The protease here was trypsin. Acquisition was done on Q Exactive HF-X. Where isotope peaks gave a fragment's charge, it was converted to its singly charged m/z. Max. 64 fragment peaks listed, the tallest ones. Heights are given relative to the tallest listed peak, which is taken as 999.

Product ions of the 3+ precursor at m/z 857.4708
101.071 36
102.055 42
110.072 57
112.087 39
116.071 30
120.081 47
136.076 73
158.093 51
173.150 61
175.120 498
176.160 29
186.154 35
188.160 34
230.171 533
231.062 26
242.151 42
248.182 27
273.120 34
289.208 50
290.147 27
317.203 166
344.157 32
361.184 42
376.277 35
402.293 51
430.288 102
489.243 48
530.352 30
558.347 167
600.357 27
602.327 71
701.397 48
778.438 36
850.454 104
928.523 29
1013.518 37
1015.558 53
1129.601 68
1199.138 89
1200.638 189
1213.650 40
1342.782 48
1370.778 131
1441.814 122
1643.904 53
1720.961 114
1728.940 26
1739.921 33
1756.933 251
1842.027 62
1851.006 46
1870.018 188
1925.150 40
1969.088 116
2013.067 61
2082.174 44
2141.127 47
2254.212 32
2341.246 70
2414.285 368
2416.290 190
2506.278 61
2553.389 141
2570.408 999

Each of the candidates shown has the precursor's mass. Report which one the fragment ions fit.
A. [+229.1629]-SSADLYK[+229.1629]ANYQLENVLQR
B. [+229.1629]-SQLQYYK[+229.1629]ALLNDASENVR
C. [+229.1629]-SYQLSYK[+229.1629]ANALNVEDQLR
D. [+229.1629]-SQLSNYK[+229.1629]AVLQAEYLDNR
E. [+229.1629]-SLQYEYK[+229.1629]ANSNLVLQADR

The answer is E. Ion matches (b and y): 4 for A, 5 for B, 3 for C, 5 for D and 26 for E.

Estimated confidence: 99%
Assigned peaks: 101.071 is Imm-Q | 102.055 is Imm-E | 112.087 is Imm-R-NH3 | 136.076 is Imm-Y | 158.093 is y1-NH3 | 175.120 is y1 | 230.171 is cleaved tag | 242.151 is int(LQ) | 273.120 is y2-NH3 | 289.208 is a1 | 290.147 is y2 | 317.203 is b1 | 344.157 is y3-NH3 | 361.184 is y3 | 402.293 is a2 | 430.288 is b2 | 489.243 is y4 | 530.352 is a3 | 558.347 is b3 | 602.327 is y5 | 701.397 is y6 | 778.438 is b9++ | 850.454 is b5 | 928.523 is y8 | 1013.518 is b6 | 1015.558 is y9 | 1129.601 is y10 | 1200.638 is y11 | 1342.782 is a7 | 1370.778 is b7 | 1441.814 is b8 | 1720.961 is y13 | 1728.940 is a11 | 1739.921 is b11-NH3 | 1756.933 is b11 | 1842.027 is a12 | 1870.018 is b12 | 1969.088 is b13 | 2013.067 is y15 | 2082.174 is b14 | 2141.127 is y16 | 2254.212 is y17 | 2570.408 is precursor